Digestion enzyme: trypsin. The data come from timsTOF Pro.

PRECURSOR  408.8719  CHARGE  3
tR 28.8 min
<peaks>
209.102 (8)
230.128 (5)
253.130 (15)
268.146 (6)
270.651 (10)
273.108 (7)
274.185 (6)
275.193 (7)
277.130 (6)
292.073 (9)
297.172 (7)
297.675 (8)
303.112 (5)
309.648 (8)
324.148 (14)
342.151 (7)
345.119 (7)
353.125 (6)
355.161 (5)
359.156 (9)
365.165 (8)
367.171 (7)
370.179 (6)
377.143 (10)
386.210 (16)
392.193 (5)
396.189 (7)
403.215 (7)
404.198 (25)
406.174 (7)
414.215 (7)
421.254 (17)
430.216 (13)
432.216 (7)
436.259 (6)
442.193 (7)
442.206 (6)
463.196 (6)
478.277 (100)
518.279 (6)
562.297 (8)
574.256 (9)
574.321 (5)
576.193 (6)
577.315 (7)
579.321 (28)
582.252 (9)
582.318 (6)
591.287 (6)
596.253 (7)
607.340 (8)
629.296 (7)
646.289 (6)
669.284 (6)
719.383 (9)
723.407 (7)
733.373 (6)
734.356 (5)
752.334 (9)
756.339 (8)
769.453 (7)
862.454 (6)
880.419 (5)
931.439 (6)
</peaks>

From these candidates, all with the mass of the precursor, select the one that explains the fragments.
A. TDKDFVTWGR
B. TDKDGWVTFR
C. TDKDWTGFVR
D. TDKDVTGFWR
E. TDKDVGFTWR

C

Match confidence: 0.99
Marked peaks: 274.185: y2 +VR | 421.254: y3 +F | 478.277: y4 +G | 579.321: y5 +T | 880.419: y7 +DW | 646.289: b5 | 562.297: y5-NH3 | 442.193: b4-H2O | 365.165: b6-H2O 2+ | 359.156: internal-DKD